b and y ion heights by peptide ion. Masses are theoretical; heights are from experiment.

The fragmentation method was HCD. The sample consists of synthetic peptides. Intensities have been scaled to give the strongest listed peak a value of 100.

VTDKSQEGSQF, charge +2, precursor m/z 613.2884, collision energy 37
- [166.086 100] = y1
- [201.123 61] = b2
- [294.145 21] = y2
- [316.150 7] = b3
- [330.172 2] = b6^2
- [381.177 4] = y3
- [394.693 6] = b7^2
- [423.204 5] = b8^2
- [438.198 7] = y4
- [444.245 15] = b4
- [466.720 4] = b9^2
- [531.277 22] = b5
- [567.241 4] = y5
- [659.336 22] = b6
- [695.299 2] = y6
- [782.332 3] = y7
- [788.378 20] = b7
- [845.400 13] = b8
- [910.427 6] = y8
- [932.432 11] = b9
- [1025.453 13] = y9
- [1060.491 3] = b10
- [1126.501 9] = y10

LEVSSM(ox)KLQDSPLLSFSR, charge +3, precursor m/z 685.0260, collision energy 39
- [175.119 17] = y1
- [243.134 100] = b2
- [262.151 8] = y2
- [342.202 3] = b3
- [409.219 11] = y3
- [410.240 4] = y7^2
- [496.251 48] = y4
- [574.287 1] = b10^2
- [609.336 41] = y5
- [695.888 4] = y12^2
- [722.420 19] = y6
- [791.397 2] = b7
- [819.472 52] = y7
- [856.438 2] = y15^2
- [904.481 2] = b8
- [906.504 54] = y8
- [1021.531 28] = y9
- [1149.590 34] = y10
- [1262.674 27] = y11
- [1390.769 5] = y12

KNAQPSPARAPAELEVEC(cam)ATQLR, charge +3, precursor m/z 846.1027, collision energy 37
- [175.119 17] = y1
- [243.145 6] = b2
- [288.203 3] = y2
- [314.182 6] = b3
- [374.692 1] = y6^2
- [416.262 3] = y3
- [442.241 3] = b4
- [475.762 1] = b9^2
- [517.309 5] = y4
- [588.346 6] = y5
- [626.326 1] = b6
- [659.847 3] = b13^2
- [674.332 2] = y11^2
- [716.389 2] = b14^2
- [748.377 17] = y6
- [780.910 4] = b15^2
- [871.946 1] = y15^2
- [877.420 20] = y7
- [907.465 1] = y16^2
- [950.517 2] = b9
- [955.991 10] = y17^2
- [976.488 16] = y8
- [999.507 7] = y18^2
- [1048.034 100] = y19^2
- [1105.531 10] = y9
- [1112.063 8] = y20^2
- [1147.582 23] = y21^2
- [1204.603 20] = y22^2
- [1218.615 9] = y10
- [1318.686 3] = b13
- [1347.657 5] = y11
- [1418.694 1] = y12
- [1515.747 9] = y13
- [1586.784 6] = y14